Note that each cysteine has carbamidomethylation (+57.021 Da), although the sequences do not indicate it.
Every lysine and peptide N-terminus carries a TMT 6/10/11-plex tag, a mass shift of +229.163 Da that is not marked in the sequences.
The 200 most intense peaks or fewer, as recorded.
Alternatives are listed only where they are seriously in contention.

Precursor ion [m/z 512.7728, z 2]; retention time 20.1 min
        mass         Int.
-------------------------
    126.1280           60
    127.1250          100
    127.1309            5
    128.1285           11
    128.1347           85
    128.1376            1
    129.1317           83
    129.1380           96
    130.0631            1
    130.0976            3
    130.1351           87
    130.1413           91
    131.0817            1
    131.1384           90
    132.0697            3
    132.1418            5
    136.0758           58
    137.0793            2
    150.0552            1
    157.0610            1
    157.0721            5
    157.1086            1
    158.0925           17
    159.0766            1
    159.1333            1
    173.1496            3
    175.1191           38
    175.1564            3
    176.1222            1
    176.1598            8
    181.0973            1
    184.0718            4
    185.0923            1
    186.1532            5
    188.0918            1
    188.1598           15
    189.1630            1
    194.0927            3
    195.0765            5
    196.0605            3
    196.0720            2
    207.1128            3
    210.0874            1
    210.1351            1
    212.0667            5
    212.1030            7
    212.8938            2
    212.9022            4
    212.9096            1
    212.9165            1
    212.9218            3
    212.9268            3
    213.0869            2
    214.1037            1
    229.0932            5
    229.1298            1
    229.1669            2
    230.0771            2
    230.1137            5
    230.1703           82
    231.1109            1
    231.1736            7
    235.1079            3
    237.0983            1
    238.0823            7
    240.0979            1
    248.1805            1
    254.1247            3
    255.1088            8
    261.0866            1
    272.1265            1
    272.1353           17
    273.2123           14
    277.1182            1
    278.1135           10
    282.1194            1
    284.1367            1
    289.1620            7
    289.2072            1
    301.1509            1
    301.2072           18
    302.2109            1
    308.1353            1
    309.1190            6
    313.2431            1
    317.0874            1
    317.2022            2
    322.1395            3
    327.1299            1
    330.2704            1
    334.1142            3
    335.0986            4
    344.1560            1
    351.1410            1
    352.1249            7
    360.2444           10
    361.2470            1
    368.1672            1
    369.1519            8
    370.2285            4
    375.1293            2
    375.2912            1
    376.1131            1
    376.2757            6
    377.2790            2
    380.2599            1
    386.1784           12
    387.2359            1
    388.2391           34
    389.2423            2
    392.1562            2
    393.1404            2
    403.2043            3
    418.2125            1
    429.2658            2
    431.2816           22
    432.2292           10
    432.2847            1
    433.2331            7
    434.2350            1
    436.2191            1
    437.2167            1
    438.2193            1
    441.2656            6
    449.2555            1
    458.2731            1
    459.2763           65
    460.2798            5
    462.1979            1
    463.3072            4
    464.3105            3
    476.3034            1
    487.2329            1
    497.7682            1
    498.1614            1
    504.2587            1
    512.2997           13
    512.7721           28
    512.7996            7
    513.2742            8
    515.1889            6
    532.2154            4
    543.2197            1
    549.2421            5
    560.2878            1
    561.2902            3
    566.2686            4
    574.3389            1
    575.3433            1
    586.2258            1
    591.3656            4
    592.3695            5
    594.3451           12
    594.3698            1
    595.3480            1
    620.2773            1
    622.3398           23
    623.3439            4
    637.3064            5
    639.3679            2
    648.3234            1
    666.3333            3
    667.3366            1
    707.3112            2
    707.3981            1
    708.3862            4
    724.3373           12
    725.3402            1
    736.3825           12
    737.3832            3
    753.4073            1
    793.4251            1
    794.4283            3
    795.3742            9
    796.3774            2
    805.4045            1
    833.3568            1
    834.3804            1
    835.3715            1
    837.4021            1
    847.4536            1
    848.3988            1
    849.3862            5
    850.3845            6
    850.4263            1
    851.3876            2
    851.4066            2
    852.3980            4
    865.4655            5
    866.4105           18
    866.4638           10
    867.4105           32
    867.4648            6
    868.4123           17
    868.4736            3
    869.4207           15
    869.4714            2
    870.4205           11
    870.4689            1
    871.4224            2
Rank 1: ASAYNNR (secure, 99%)
Modified residues: only the fixed ones | Monoisotopic mass: 1023.5300 Da | Mass error: +1.0 ppm | Cleavages seen: 6 of 6 | Organism: Mus musculus
Peak identities: 126.13 is reporter, 127.13 is reporter, 127.13 is reporter, 128.13 is reporter, 128.13 is reporter, 128.14 is reporter, 129.13 is reporter, 129.14 is reporter, 130.14 is reporter, 130.14 is reporter, 131.08 is internal SA-CO, 131.14 is reporter, 132.14 is reporter 13C, 136.08 is imm Y, 137.08 is imm Y 13C, 157.11 is y(1)-H2O, 158.09 is y(1)-NH3, 159.08 is internal SA, 175.12 is y(1), 176.12 is y(1) 13C, 207.11 is internal AY-CO, 229.09 is internal NN, 230.17 is cleaved tag, 231.17 is cleaved tag 13C, 235.11 is internal AY, 272.14 is y(2)-NH3, 273.21 is a(1), 278.11 is internal YN, 289.16 is y(2), 301.21 is b(1), 302.21 is b(1) 13C, 322.14 is internal SAY, 360.24 is a(2), 361.25 is a(2) 13C, 370.23 is b(2)-H2O, 386.18 is y(3)-NH3, 388.24 is b(2), 389.24 is b(2) 13C, 392.16 is internal YNN, 403.20 is y(3), 431.28 is a(3), 432.28 is a(3) 13C, 441.27 is b(3)-H2O, 459.28 is b(3), 460.28 is b(3) 13C, 504.26 is p-NH3^2, 512.77 is p^2, 513.27 is p^2 13C, 549.24 is y(4)-NH3, 566.27 is y(4), 594.35 is a(4), 595.35 is a(4) 13C, 620.28 is y(5)-NH3, 622.34 is b(4), 623.34 is b(4) 13C, 637.31 is y(5), 707.31 is y(6)-NH3, 708.39 is a(5), 724.34 is y(6), 725.34 is y(6) 13C, 736.38 is b(5), 737.38 is b(5) 13C, 850.43 is b(6)

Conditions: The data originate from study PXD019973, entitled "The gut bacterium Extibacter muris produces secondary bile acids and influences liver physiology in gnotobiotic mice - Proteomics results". Sample: Mus musculus. Recorded for this sample: material: liver. The proteins were cleaved with trypsin. Source instrument: Q Exactive HF.